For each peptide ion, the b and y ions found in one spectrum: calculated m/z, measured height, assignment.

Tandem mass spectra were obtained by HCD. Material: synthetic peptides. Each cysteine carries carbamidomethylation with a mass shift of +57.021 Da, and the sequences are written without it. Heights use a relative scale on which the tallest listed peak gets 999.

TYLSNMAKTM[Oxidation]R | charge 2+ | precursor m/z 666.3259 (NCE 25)
<175.1190, 72> [y1]
<265.1183, 786> [b2]
<322.1544, 36> [y2]
<378.2024, 179> [b3]
<423.2020, 177> [y3]
<434.2124, 63> [y7++]
<465.2344, 67> [b4]
<477.7284, 341> [y8++]
<534.2704, 999> [y9++]
<551.2970, 130> [y4]
<579.2701, 27> [b10++]
<579.2773, 27> [b5]
<615.8021, 171> [y10++]
<622.3341, 280> [y5]
<710.3178, 62> [b6]
<753.3746, 185> [y6]
<781.3549, 35> [b7]
<867.4175, 217> [y7]
<909.4499, 27> [b8]
<954.4495, 524> [y8]
<1010.4976, 23> [b9]
<1067.5336, 333> [y9]
<1157.5330, 34> [b10]

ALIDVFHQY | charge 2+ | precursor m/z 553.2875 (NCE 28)
<182.0812, 63> [y1]
<185.1284, 737> [b2]
<298.2125, 97> [b3]
<310.1397, 62> [y2]
<347.1714, 13> [y5++]
<413.2395, 106> [b4]
<447.1987, 300> [y3]
<461.2269, 196> [y7++]
<462.7505, 4> [b8++]
<512.3079, 23> [b5]
<517.7689, 25> [y8++]
<594.2671, 318> [y4]
<659.3763, 7> [b6]
<693.3355, 325> [y5]
<796.4352, 23> [b7]
<808.3624, 999> [y6]
<921.4465, 830> [y7]
<924.4938, 14> [b8]
<1034.5305, 23> [y8]

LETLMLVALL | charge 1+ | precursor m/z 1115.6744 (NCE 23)
<588.3062, 119> [b5]
<701.3902, 340> [b6]
<800.4586, 423> [b7]
<871.4957, 999> [b8]
<984.5798, 749> [b9]

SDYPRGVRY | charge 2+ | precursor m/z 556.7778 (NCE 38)
<182.0812, 74> [y1]
<203.0663, 114> [b2]
<310.1454, 6> [b5++]
<325.6903, 9> [y5++]
<338.1823, 14> [y2]
<366.1296, 15> [b3]
<374.2166, 999> [y6++]
<437.2507, 6> [y3]
<455.7483, 737> [y7++]
<466.2408, 61> [b8++]
<494.2722, 90> [y4]
<513.2618, 9> [y8++]
<619.2834, 12> [b5]
<650.3733, 2> [y5]
<676.3049, 10> [b6]
<775.3734, 21> [b7]

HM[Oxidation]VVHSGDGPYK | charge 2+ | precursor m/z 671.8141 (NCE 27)
<285.1016, 606> [b2]
<464.2504, 999> [y4]
<468.7032, 351> [b9++]
<483.2384, 420> [b4]
<603.2846, 595> [y11++]
<860.3897, 747> [y8]
<879.3777, 453> [b8]
<1058.5265, 907> [y10]
<1205.5619, 358> [y11]